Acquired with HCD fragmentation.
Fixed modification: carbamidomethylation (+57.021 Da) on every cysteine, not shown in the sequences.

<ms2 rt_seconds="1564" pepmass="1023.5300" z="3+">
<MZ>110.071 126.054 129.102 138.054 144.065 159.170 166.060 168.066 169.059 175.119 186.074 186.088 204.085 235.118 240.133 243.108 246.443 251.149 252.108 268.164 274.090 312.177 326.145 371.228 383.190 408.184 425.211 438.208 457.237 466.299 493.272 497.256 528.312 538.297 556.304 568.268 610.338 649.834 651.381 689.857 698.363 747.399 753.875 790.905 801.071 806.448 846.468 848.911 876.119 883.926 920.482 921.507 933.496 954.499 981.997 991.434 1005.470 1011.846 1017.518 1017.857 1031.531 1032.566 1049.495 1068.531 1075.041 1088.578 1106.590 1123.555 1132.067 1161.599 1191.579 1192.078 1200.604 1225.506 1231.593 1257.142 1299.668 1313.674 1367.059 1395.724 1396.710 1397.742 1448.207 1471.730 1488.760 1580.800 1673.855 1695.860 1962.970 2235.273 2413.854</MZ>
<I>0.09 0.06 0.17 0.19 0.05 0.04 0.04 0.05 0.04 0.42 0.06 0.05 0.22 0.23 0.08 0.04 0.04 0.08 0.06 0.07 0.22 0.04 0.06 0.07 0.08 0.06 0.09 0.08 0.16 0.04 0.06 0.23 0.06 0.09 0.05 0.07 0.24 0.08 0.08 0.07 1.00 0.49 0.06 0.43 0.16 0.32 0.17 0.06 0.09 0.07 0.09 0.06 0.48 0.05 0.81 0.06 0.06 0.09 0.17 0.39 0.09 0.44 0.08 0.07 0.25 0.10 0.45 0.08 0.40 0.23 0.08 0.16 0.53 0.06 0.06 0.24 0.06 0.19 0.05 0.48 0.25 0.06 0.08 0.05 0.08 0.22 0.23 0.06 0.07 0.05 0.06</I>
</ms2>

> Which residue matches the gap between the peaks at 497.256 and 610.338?
Subtraction gives 113.082, which matches the residue mass of leucine or isoleucine (L/I) (113.084).

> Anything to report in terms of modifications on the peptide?
No, there is none to report.

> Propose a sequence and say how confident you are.
GQGTVLLHNSVPVADGQPHEVSVHINAHR
Estimated probability: 0.99

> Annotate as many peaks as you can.
175.119 (y1), 312.177 (y2), 497.256 (y4), 610.338 (y5), 747.399 (y6), 846.468 (y7), 933.496 (y8), 1032.566 (y9), 1161.599 (y10), 649.834 (y11++), 1395.724 (y12), 698.363 (y12++), 1580.800 (y14), 790.905 (y14++), 883.926 (y16++), 1962.970 (y18), 981.997 (y18++), 1031.531 (y19++), 1075.041 (y20++), 1132.067 (y21++), 1200.604 (y22++), 1257.142 (y23++), 1313.674 (y24++), 186.088 (b2), 243.108 (b3), 556.304 (b6), 806.448 (b8), 920.482 (b9), 1106.590 (b11), 1488.760 (b15), 1673.855 (b17), 954.499 (b19++), 1068.531 (b21++), 689.857 (y12-NH3++), 753.875 (y13-NH3++), 1123.555 (y21-NH3++), 1191.579 (y22-H2O++), 1192.078 (y22-NH3++), 169.059 (b2-NH3), 326.145 (b4-H2O), 425.211 (b5-H2O), 538.297 (b6-H2O), 651.381 (b7-H2O), 1088.578 (b11-H2O), 1471.730 (b15-NH3), 528.312 (a6), 1017.518 (parent-H2O+++), 1017.857 (parent-NH3+++), 235.118 (int. PH), 251.149 (int. LH), 252.108 (int. HN), 268.164 (int. PVA), 371.228 (int. GTVL), 383.190 (int. PVAD), 438.208 (int. HNSV), 568.268 (int. PVADGQ), 110.071 (imm H)

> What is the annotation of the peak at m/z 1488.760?
The peak at m/z 1488.760 is the ion b15, which here means the first 15 residues (GQGTVLLHNSVPVAD), charge 1+.

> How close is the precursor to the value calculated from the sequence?
Taking 1023.5306 as the calculated m/z, the error equals -0.6 ppm.

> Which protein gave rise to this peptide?
Chondroitin sulfate proteoglycan 4 (CSPG4, Q6UVK1), residues 267 to 295.